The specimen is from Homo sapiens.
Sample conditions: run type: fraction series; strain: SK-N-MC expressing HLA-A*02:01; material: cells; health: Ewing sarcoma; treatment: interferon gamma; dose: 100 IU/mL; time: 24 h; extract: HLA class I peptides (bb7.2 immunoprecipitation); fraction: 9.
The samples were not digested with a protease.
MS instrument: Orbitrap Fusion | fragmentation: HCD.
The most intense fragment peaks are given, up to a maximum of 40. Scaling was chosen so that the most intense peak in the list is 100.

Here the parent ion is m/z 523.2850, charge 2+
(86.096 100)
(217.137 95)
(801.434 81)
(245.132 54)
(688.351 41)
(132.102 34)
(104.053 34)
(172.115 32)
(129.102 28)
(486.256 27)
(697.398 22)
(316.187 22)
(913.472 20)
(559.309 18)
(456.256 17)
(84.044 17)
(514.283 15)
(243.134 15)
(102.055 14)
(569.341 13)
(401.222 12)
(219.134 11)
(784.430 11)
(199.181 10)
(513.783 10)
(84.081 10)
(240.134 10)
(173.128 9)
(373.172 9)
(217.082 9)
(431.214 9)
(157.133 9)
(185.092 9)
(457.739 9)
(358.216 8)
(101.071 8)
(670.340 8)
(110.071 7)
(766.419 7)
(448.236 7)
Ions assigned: 84.04 Imm-E-18 | 84.08 Imm-K-17 | 86.10 Imm-L/I | 102.06 Imm-E | 104.05 Imm-M | 132.10 y1 | 185.09 internal PS | 217.14 a2 | 219.13 y2 | 243.13 internal IE | 245.13 b2 | 316.19 y3 | 358.22 b3 | 373.17 internal EKD | 401.22 y7^2 | 431.21 y4 | 457.74 b8^2 | 486.26 internal IEKD | 514.28 precursor-18^2 | 559.31 y5 | 670.34 y6-18 | 688.35 y6 | 801.43 y7
Proposed peptide: MLIEKDPSL
Posterior probability: 99%
Alternative assignments: none
Formula: C46H80N10O15S
Precursor error: +2.8 ppm
Intensity explained: 74%
Backbone bonds with an ion: 7 of 8
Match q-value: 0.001
Source protein: Periphilin-1 (PPHLN1, Q8NEY8)
Location: 318-326
Measured neutral mass: 1044.555 Da
Order taken from the database: M1-L2
Likely also present: RLGELQSEL/2 at m/z 522.79, with 456.26 b4 | 569.34 b5 | 697.40 b6 | 784.43 b7 | 913.47 b8